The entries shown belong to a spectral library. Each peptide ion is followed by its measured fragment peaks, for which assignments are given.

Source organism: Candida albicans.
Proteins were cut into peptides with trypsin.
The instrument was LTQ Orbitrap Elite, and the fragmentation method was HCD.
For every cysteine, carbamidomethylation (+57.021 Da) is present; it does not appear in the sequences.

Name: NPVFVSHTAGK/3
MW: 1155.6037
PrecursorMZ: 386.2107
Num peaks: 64
110.0722 71 imm H
120.0817 100 imm F
125.0719 7
129.1031 58 y1-H2O+
130.0872 26 y1-NH3+
136.0765 20
143.0818 6
147.1136 28 y1+
162.0922 7
169.1347 42 internal-PV-CO
175.1204 11
179.1186 6
184.1091 8 a2+
185.1660 6
186.1248 11 y2-H2O+
187.1095 11 y2-NH3+
187.1451 24
195.0766 10 b2-NH3+
197.1298 14 internal-PV
204.1354 31 y2+
207.1141 70
215.1403 6
219.1506 37 internal-VF-CO
225.0996 21 internal-SH
227.1204 6
235.1086 7
239.1157 7 internal-HT
247.1455 13 internal-VF
248.1386 8 y5-H2O++
248.1617 18
249.1245 7
255.1142 6
257.1436 12 y5++
265.1189 7
275.1730 17 y3+
277.1197 24
291.6555 15 y6-H2O++
294.1470 6 b3-NH3+
300.6602 27 y6++
319.1730 6
326.1475 7 internal-SHT
326.1877 18
341.1896 6 y7-H2O++
350.1949 24 y7++
351.5239 8
354.1834 36
360.1817 7
368.8557 12
374.8601 7
375.1949 7
376.2211 33 y4+
411.2272 9
423.7302 9 y8++
478.2548 12
495.2732 9 y5-H2O+
513.2830 12 y5+
522.2587 10
540.2700 16
560.2969 19
582.3055 8 y6-H2O+
600.3127 32 y6+
687.3390 6
699.3822 15 y7+
846.4487 8 y8+
Assignment confidence: secure, 99%

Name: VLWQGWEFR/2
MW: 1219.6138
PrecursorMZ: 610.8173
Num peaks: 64
101.0719 11 imm Q
102.0560 15 imm E
110.0723 38
120.0817 87 imm F
129.1032 29
130.0659 11
130.0872 15
131.0824 10
132.0816 25
136.0766 52
141.1033 14
143.1188 22
147.1136 25
158.0929 8 y1-NH3+
159.0775 16
159.0925 100 imm W
170.0611 23
171.1141 13
173.1292 14
175.1203 32 y1+
183.1139 19
183.1501 8
185.1660 46 a2+
187.0880 9
187.1450 8
191.1194 19
196.1456 8
199.1816 16
200.1403 9
201.0884 8
201.1247 40
203.1192 9
204.1143 9
211.1082 10
213.1608 18 b2+
215.1405 10
219.1144 22
228.1351 17
229.1196 18
230.0784 14
245.0783 9
249.1607 11
272.1623 13
294.1816 9
298.1163 10
315.1448 8
322.1898 18 y2+
326.1363 9
343.1632 21
411.2246 9
555.3649 56
614.3263 11
668.4474 17
690.3680 8
694.3339 52 y5+
773.4453 9
805.3647 18 y6-NH3+
805.5072 14
822.3957 32 y6+
836.4532 15
902.4902 10
906.5627 13
1008.4744 40 y7+
1035.5942 13
Assignment confidence: secure, 99%

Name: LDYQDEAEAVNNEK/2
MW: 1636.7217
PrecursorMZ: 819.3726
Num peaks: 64
101.0720 8 imm Q
129.1032 9 y1-H2O+
130.0871 4 y1-NH3+
136.0765 100 imm Y
147.1136 11 y1+
172.0728 4
181.0982 16
183.1136 6
201.0888 5 internal-EA
201.1243 9 a2+
229.0951 4 internal-NN
229.1193 19 b2+
244.0943 9 internal-QD
249.1612 16
251.1043 12 internal-DY-CO
258.1458 5 y2-H2O+
260.1980 8
272.1259 4 internal-AEA
275.1025 4
276.1575 4 y2+
277.1565 27
279.0992 5 internal-DY
285.1578 16 internal-AVN
292.1309 18 internal-YQ
316.1156 3 internal-DEA
317.2212 8
329.1514 6
356.1116 4
357.2167 5
358.1364 4 internal-NNE
370.2459 5
374.2435 9
390.1292 4
390.2010 9 y3+
392.1819 7 b3+
398.2452 6
407.1579 11 internal-DYQ
409.2107 4
414.2371 8
431.2641 30
487.2162 9 y4-NH3+
504.2443 29 y4+
516.1997 4
516.2861 5
527.3215 6
533.3114 4
544.2781 6
544.3506 25
561.3077 9
562.2969 6
603.3135 14 y5+
614.7835 5 y11-H2O++
615.2734 4 y11-NH3++
629.3661 4
646.4003 4
674.3526 20 y6+
707.4148 5
785.3762 4 y7-H2O+
803.3762 14
874.4334 19 y8+
1003.4752 10 y9+
1118.5034 25 y10+
1229.5304 6 y11-NH3+
1246.5690 5 y11+
Assignment confidence: secure, 99%

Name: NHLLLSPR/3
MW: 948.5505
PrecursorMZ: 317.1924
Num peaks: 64
101.0718 5
102.0558 9
110.0719 13 imm H
112.0877 5 imm R-NH3
113.0717 3
115.0873 5
116.0714 7
120.0815 31
129.1030 36
130.0871 21
130.0979 4
132.0814 16
136.0763 12
136.5901 6 y2++
140.0824 6
147.1134 37
157.0978 5
158.0929 10 y1-NH3+
169.1343 4
173.1293 21 internal-LS-CO
175.1197 77 y1+
185.1656 4
199.1813 5
201.1243 5 internal-LS
204.1352 9
205.1357 5
213.1244 5
215.1184 5
224.1149 5 a2+
226.1195 4
233.1284 10
233.1636 4
235.0835 27 b2-NH3+
237.1240 16
244.1666 4
249.1607 5
251.1507 4 internal-HL
252.1101 100 b2+
255.1460 18 y2-NH3+
260.1978 11
261.1574 27
272.1728 59 y2+
277.1548 3
306.1570 4
319.1374 8
322.1890 7
323.1847 4
329.1898 5
330.1588 5
342.1768 4 y3-NH3+
347.1847 11 b3-H2O+
348.1666 14 b3-NH3+
359.2053 60 y3+
365.1947 96 b3+
369.1951 5
373.2826 5
374.2424 14
392.2308 8
435.2734 12
450.2837 3 a4+
454.2795 7 y4-H2O+
461.2522 4 b4-NH3+
472.2895 15 y4+
478.2792 24 b4+
Assignment confidence: secure, 99%

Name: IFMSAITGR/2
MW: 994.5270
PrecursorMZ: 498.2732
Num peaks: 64
101.0719 6
102.0559 10
104.0538 8 imm M
110.0722 23
120.0817 100 imm F
129.1032 26
130.0656 4
130.0871 12
132.0817 13
136.0764 15
141.1031 4
147.1137 18
158.0929 4 y1-NH3+
159.0927 6
159.1134 8
175.1201 16 y1+
183.1140 7
184.0727 4
186.0885 6
187.1082 5
196.1457 8
197.1297 4
199.1816 18
201.1245 28
203.1193 4
204.1355 8
207.1134 4
211.1812 4
212.0679 4
224.1406 6
226.1558 5
227.1771 6
229.0952 5
229.1192 30
230.0781 4
233.1662 34 a2+
244.1670 25
251.1226 5
261.1610 14 b2+
267.1504 8
284.1413 4
294.1829 5
295.1461 5
299.1735 10
302.1521 13
333.1909 5 y3+
351.2045 8
357.2523 4
412.2586 8
446.2729 5 y4+
517.3119 7 y5+
531.3105 4
542.3325 12
585.3033 9
604.3452 24 y6+
634.3387 9
637.3516 5
655.4181 7
719.3788 7
735.3859 36 y7+
766.3856 6
768.5027 9
772.4385 4
882.4538 12 y8+
Assignment confidence: secure, 99%

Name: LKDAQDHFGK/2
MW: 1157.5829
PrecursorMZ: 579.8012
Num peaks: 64
101.0721 2 imm Q
110.0722 12 imm H
120.0814 4 imm F
129.1032 100 y1-H2O+
130.0870 3 y1-NH3+
147.1134 7 y1+
167.0570 2
175.0727 1
175.1207 3
186.1253 2 y2-H2O+
187.0725 2
191.0770 1
204.1355 9 y2+
225.0998 2
225.1613 2 b2-NH3+
226.1214 2
242.1877 6 b2+
244.0946 2
244.1312 2
244.1680 2
253.0953 2
272.0896 2
272.1269 3
285.1358 3
299.0639 7
304.1653 2
343.1648 2
351.2050 9 y3+
357.2157 3 b3+
415.0391 2
433.2074 3
452.1920 2 internal-AQDH
474.2481 2
480.2444 2
488.2645 9 y4+
514.2570 2 y9-H2O++
514.7513 2 y9-NH3++
523.2606 9 y9++
539.2224 4
539.6663 3
556.7186 1
561.3084 3
567.2187 6
572.2763 2
582.3441 8
599.2618 1
603.2903 4 y5+
671.3453 1 b6+
674.3893 2
686.2943 2
695.3199 2
714.2867 6
731.3577 2 y6+
771.3115 2
784.3789 1 y7-H2O+
789.3278 1
802.3888 6 y7+
808.3992 2 b7+
899.4087 4 y8-H2O+
900.4000 3
917.4168 27 y8+
947.4858 1
959.4848 1
1045.5165 3 y9+
Assignment confidence: secure, 99%